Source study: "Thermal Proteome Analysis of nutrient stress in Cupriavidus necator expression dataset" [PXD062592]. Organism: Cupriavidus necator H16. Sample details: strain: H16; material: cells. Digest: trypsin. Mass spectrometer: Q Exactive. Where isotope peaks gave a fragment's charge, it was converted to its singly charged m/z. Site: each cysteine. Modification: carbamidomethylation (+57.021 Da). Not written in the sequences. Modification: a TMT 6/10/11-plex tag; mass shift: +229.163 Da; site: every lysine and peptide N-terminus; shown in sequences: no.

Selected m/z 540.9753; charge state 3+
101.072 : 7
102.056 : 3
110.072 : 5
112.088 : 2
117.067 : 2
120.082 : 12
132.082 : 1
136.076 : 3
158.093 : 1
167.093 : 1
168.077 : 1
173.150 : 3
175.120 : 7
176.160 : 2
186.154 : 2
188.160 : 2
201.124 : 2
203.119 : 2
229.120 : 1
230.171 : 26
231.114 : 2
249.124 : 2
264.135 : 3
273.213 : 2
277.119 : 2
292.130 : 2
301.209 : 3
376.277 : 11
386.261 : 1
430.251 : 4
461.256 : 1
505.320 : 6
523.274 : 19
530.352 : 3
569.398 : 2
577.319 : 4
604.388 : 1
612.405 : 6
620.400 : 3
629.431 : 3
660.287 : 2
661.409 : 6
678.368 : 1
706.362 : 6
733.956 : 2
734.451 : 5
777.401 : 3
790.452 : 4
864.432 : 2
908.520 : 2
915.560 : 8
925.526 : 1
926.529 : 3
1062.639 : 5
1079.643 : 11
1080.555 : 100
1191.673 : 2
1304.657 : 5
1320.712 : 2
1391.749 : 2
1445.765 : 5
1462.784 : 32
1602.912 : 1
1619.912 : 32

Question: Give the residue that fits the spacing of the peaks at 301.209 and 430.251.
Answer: The spacing of 129.042 matches glutamate (E), whose residue mass is 129.043.

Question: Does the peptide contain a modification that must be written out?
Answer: None.

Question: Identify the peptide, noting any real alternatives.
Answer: AEFEASQPKR
ID confidence: high

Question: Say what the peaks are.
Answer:
175.120 → y1
629.431 → y3
915.560 → y6
1191.673 → y8
1320.712 → y9
301.209 → b1
430.251 → b2
577.319 → b3
706.362 → b4
777.401 → b5
864.432 → b6
158.093 → y1-NH3
612.405 → y3-NH3
273.213 → a1
678.368 → a4
101.072 → immonium Q
102.056 → immonium E
112.088 → immonium R-NH3
120.082 → immonium F
230.171 → whole tag

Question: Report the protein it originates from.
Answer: Membrane protein involved in colicin uptake (H16_A1430, Q0KBQ6), residues 147 to 156.

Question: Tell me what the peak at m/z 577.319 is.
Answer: m/z 577.319, ion b3, the first 3 residues (AEF), charge 1+.